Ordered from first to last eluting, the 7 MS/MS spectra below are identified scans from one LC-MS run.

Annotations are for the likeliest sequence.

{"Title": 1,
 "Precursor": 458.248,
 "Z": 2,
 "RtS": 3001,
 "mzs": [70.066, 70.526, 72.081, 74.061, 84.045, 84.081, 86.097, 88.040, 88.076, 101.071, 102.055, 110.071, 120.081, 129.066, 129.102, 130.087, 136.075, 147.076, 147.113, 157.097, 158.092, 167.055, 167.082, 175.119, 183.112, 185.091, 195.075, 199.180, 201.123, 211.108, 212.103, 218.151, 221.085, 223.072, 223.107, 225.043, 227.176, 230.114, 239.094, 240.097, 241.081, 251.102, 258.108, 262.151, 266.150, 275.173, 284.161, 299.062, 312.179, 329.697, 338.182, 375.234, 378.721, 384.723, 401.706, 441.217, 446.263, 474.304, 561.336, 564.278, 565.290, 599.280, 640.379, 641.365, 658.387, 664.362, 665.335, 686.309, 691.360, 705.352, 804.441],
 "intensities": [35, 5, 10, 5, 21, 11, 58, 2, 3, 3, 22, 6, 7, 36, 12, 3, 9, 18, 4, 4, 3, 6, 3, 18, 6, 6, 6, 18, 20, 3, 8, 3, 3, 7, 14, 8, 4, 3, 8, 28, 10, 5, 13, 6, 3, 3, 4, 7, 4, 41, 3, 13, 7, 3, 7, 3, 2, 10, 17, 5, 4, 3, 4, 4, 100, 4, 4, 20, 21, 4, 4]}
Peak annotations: 70.07: immonium P; 72.08: immonium V; 84.05: immonium E-H2O; 86.10: immonium L/I; 101.07: immonium Q; 102.06: a1+; 157.10: int. PS-CO; 158.09: y1-NH3+; 167.08: int. PS-H2O; 175.12: y1+; 183.11: int. LS-H2O; 185.09: int. PS; 201.12: int. LS; 230.11: a2+; 240.10: b2-H2O+; 241.08: b2-NH3+; 258.11: b2+; 262.15: y2+; 266.15: int. PSV-H2O; 284.16: int. PSV; 329.70: y6++; 375.23: y3+; 384.72: y7-H2O++; 474.30: y4+; 561.34: y5+; 640.38: y6-H2O+; 641.37: y6-NH3+; 658.39: y6+
Ranked matches:
- EQPSVLSR (confidence 0.99)
Mods: none | Formula: C38H66N12O14 | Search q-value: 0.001 | Species: Homo sapiens

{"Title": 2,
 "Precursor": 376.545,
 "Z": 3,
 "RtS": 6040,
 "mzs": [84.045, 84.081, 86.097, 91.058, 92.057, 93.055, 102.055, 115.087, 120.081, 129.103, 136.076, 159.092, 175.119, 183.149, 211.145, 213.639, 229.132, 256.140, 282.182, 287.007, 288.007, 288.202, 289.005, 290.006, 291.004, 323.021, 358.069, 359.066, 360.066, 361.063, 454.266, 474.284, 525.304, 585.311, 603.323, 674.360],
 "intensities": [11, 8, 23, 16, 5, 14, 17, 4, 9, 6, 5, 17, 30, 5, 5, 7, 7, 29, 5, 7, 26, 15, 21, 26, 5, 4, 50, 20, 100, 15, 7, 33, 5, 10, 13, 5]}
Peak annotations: 84.05: immonium E-H2O; 84.08: immonium K-NH3; 86.10: immonium L/I; 102.06: immonium E; 159.09: immonium W; 175.12: y1+; 229.13: y3-NH3++; 282.18: int. PLA; 288.20: y2+; 454.27: b4+; 474.28: y3+; 525.30: b5+; 585.31: y4-H2O+; 603.32: y4+; 674.36: y5+
Ranked matches:
- DKPLAEWLR (confidence 0.99)
Mods: none | Formula: C52H82N14O14 | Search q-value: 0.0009 | Species: Homo sapiens

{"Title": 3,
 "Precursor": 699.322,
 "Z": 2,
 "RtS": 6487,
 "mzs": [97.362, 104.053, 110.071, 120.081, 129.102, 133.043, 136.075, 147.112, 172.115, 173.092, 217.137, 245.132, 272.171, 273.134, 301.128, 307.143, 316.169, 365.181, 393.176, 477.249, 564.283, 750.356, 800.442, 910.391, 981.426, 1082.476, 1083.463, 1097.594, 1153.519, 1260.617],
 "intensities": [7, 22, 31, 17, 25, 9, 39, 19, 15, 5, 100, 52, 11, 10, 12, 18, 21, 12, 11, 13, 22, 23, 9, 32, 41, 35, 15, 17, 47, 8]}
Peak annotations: 104.05: immonium M; 129.10: y1-H2O+; 133.04: immonium C(cam); 147.11: y1+; 173.09: int. AT; 217.14: a2+; 245.13: b2+; 307.14: y2+; 316.17: b3+; 477.25: y4+; 564.28: y5+; 750.36: y6+; 910.39: y7+; 981.43: y8+; 1082.48: y9+; 1153.52: y10+
Ranked matches:
- MLATAC(+57.02)WSGLC(+57.02)K (confidence 0.99)
Mods: carbamidomethylation on C6 and carbamidomethylation on C11 | Formula: C59H96N16O17S3 | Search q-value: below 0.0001 | Species: Homo sapiens

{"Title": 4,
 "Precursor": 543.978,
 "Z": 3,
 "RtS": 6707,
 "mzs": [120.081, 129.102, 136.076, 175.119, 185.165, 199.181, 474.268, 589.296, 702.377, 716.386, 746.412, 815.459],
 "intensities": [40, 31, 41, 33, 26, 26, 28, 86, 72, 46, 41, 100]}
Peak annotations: 175.12: y1+; 474.27: y4+; 589.30: y5+; 702.38: y6+; 716.39: b7+; 815.46: b8+
Ranked matches:
- KATSQSLVILDELGR (confidence 0.90)
Mods: none | Formula: C70H124N20O24 | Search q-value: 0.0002 | Species: Homo sapiens

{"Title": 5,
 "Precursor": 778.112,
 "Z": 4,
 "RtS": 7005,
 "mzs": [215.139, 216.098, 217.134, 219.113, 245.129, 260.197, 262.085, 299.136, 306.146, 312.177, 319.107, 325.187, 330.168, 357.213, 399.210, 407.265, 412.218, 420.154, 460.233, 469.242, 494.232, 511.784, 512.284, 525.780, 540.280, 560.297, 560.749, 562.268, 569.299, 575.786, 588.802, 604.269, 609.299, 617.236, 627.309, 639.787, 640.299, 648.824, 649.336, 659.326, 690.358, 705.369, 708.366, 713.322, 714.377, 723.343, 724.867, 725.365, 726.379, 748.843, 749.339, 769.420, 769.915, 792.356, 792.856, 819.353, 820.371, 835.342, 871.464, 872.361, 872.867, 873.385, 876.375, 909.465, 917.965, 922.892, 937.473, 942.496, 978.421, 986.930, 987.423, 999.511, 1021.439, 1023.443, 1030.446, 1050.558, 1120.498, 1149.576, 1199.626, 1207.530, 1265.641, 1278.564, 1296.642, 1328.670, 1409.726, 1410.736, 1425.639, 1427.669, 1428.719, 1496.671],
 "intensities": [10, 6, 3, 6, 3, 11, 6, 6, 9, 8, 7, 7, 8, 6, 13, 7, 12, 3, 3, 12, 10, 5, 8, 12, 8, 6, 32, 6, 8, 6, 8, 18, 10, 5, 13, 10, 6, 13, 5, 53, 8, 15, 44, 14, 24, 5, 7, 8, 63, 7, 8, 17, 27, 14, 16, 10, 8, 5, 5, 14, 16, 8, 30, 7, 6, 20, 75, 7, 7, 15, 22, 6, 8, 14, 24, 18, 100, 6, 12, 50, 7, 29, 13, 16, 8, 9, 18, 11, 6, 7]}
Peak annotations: 215.14: b2+; 216.10: int. SGA; 217.13: int. PF-CO; 219.11: int. AF; 245.13: int. PF; 262.09: int. TC(+57.02); 306.15: int. SAF; 312.18: y2+; 319.11: int. C(+57.02)SA; 325.19: int. PNI; 330.17: y5++; 399.21: y3+; 412.22: b8++; 420.15: int. ATC(+57.02)S; 460.23: b9-H2O++; 469.24: b9++; 512.28: a5+; 525.78: b10++; 540.28: b5+; 560.30: b11-H2O++; 560.75: y9++; 562.27: y4+; 569.30: b11++; 588.80: b12-H2O++; 604.27: y10++; 609.30: b6-H2O+; 627.31: b6+; 639.79: y11++; 659.33: y5+; 708.37: b7-H2O+; 713.32: y12++; 726.38: b7+; 748.84: y13++; 749.34: y13++ isotope; 792.36: y14++; 792.86: y14++ isotope; 819.35: y6+; 872.36: y15++; 872.87: y15++ isotope; 876.38: y7+; 922.89: y16++; 937.47: b9+; 978.42: y18-NH3++; 986.93: y18++; 1021.44: y19-H2O++; 1023.44: y8+; 1030.45: y19++; 1050.56: b10+; 1120.50: y9+; 1207.53: y10+; 1265.64: b13+; 1278.56: y11+; 1425.64: y12+; 1496.67: y13+
Ranked matches:
- TLSTHSVPNISGATC(+57.02)SAFASPFGC(+57.02)PYSHR (confidence 0.99)
Mods: carbamidomethylation on C15 and carbamidomethylation on C24 | Formula: C134H201N39O43S2 | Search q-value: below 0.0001 | Species: Homo sapiens

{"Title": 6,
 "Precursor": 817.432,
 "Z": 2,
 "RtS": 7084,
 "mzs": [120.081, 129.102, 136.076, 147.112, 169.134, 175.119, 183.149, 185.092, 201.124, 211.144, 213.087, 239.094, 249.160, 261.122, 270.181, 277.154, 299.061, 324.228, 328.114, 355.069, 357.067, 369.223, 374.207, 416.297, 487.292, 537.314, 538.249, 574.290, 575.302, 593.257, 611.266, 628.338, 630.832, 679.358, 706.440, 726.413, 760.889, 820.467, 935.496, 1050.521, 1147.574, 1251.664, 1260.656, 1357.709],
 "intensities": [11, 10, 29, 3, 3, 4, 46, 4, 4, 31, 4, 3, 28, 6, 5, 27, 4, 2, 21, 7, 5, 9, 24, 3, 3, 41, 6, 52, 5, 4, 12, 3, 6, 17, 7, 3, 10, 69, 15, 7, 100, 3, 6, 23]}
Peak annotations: 136.08: immonium Y; 175.12: y1+; 183.15: int. PL-CO; 185.09: int. PS; 211.14: int. PL; 213.09: int. PD; 249.16: a2+; 261.12: int. YP; 277.15: b2+; 328.11: int. PDD; 369.22: y3+; 374.21: b3+; 487.29: b4+; 537.31: y5+; 538.25: int. PLPDD; 574.29: y11++; 611.27: int. PDDPSV; 630.83: y12++; 679.36: y13++; 760.89: y14++; 820.47: y8+; 935.50: y9+; 1050.52: y10+; 1147.57: y11+; 1260.66: y12+; 1357.71: y13+
Ranked matches:
- IYPLPDDPSVPAPPR (confidence 0.99)
Mods: none | Formula: C76H116N18O22 | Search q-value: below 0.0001 | Species: Homo sapiens

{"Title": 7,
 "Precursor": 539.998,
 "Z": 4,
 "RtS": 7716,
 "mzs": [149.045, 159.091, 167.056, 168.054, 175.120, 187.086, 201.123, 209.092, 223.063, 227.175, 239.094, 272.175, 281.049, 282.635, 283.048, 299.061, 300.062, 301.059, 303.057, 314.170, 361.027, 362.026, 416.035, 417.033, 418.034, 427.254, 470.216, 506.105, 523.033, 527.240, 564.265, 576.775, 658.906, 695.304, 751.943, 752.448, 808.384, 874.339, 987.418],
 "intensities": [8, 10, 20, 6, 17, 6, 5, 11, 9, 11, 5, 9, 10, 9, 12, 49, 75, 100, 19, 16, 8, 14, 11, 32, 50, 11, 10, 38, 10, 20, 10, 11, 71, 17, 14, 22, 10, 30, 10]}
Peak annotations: 175.12: y1+; 209.09: b2-H2O+; 282.64: y4++; 470.22: y7++; 527.24: y8++; 564.27: y4+; 576.78: y9++; 695.30: y5+; 808.38: y6+; 874.34: b7-H2O+; 987.42: b8-H2O+
Ranked matches:
- EPDC(+57.02)FKDIVNMLMHHDR (confidence 0.90)
Mods: carbamidomethylation on C4 | Formula: C91H141N27O28S3 | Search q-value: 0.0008 | Species: Homo sapiens

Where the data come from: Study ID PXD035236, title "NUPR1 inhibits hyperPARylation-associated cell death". The analysed material came from Homo sapiens. Recorded for this sample: strain: MiaPaCa-2; material: cell lysate immunoprecipitate; genotype: Flag-NUPR1 overexpression; treatment: glucose starvation; time: 24 h; extract: anti-Flag immunoprecipitation. Digestion of the proteins employed trypsin. Run on Q Exactive Plus, fragmented with HCD.